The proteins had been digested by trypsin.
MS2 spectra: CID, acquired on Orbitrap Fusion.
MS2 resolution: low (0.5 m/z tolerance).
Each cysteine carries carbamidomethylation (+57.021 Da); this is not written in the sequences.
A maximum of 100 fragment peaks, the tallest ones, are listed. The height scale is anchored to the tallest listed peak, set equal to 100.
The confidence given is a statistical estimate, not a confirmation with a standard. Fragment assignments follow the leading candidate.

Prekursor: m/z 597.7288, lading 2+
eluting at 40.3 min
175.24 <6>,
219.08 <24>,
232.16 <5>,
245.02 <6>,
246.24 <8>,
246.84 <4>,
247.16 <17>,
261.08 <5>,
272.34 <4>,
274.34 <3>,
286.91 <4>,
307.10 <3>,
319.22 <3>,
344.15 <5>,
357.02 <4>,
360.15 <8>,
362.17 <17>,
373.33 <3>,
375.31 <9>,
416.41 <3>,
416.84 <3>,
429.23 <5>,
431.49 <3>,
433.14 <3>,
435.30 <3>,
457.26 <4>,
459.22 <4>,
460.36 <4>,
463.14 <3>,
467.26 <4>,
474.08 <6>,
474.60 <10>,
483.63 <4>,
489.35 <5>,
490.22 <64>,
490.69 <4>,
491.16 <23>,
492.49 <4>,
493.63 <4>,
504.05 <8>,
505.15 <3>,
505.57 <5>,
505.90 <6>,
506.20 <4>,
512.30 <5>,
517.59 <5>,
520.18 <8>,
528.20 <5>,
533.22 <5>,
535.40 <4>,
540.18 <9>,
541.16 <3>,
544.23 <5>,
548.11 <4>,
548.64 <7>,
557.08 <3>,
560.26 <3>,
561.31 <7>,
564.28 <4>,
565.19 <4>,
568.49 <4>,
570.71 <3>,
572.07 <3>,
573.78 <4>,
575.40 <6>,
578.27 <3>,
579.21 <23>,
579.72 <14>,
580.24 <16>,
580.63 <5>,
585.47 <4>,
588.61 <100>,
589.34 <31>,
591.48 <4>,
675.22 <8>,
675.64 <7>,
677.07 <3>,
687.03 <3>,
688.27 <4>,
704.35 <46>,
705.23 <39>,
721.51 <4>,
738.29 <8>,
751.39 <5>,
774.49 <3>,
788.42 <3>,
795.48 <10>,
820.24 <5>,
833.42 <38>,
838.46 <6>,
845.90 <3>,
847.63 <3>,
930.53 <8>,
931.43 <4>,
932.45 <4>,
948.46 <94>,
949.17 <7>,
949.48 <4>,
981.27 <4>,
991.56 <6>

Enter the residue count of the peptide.
10 residues in total.

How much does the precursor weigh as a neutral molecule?
1193.443 Da, from (m/z − 1.00728) × 2.

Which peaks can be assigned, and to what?
* 588.61 = p-H2O^2+
* 948.46 = y8
* 490.22 = y4
* 704.35 = y6
* 833.42 = y7
* 589.34 = y5
* 219.08 = a2
* 491.16 = b4
* 362.17 = b3
* 247.16 = b2
* 474.60 = y8^2+
* 540.18 = y9^2+
* 375.31 = y3
* 246.24 = y2
* 175.24 = y1
* 344.15 = b3-H2O
* 820.24 = b7

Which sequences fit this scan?
DMDEDVDEAR
Certainty: 0.99

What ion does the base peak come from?
The annotation at m/z 588.61 is p-H2O^2+, which stands for the whole peptide after loss of water.